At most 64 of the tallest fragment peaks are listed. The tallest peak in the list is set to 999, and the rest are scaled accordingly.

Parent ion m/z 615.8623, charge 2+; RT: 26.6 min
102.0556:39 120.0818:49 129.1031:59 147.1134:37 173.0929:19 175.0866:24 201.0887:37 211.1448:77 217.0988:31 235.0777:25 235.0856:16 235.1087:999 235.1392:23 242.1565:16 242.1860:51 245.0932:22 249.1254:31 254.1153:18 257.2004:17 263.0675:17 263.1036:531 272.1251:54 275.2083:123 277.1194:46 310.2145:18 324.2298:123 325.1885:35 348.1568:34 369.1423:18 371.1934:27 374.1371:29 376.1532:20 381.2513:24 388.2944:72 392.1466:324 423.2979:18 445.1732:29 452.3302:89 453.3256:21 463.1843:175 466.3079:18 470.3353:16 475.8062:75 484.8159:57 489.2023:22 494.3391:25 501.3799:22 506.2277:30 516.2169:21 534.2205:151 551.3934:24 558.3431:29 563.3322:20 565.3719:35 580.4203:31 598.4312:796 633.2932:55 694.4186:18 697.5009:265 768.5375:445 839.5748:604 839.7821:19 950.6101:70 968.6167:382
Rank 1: DFEAAVPLIKK (99%)
Modified residues: none
Elemental formula: C58H95N13O16
Share of listed intensity explained: 91%
Backbone bonds with an ion: 10 of 10
Protein match: 5,10-methylenetetrahydromethanopterin reductase (mer, Q6M159)
Protein's organism: Methanococcus maripaludis
Measured neutral mass: 1229.710 Da
Marked peaks: 235.11 a(2), 598.43 y(5), 839.57 y(8), 263.10 b(2), 768.54 y(7), 968.62 y(9), 392.15 b(3), 697.50 y(6), 463.18 b(4), 534.22 b(5), 324.23 int(PLI), 275.21 y(2), 211.14 int(PL), 475.81 y(9)-H2O++, 388.29 y(3), 950.61 y(9)-H2O, 129.10 y(1)-H2O, 484.82 y(9)++, 633.29 b(6), 272.13 int(EAA), 242.19 int(IK), 120.08 immonium F, 277.12 int(FE), 102.06 immonium E, 147.11 y(1), 201.09 int(EA), 348.16 int(FEA), 249.13 int(FE-CO), 506.23 a(5), 374.14 b(3)-H2O, 445.17 b(4)-H2O, 558.34 y(10)++, 371.19 int(EAAV), 381.25 int(AVPL), 501.38 y(4), 245.09 b(2)-H2O, 173.09 int(EA-CO), 254.12 int(EAA-H2O), 310.21 int(VPL), 423.30 int(VPLI), 257.20 y(2)-H2O

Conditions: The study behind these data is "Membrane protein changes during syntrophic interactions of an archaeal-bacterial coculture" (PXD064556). Species in the dataset: Nitratidesulfovibrio vulgaris str. Hildenborough and Methanococcus maripaludis S2. Conditions of this sample: material: whole cells; medium: CCMA medium, anaerobic, 37 °C; time: stationary phase. The digestion used trypsin. MS2 spectra: HCD, acquired on Orbitrap Exploris 480.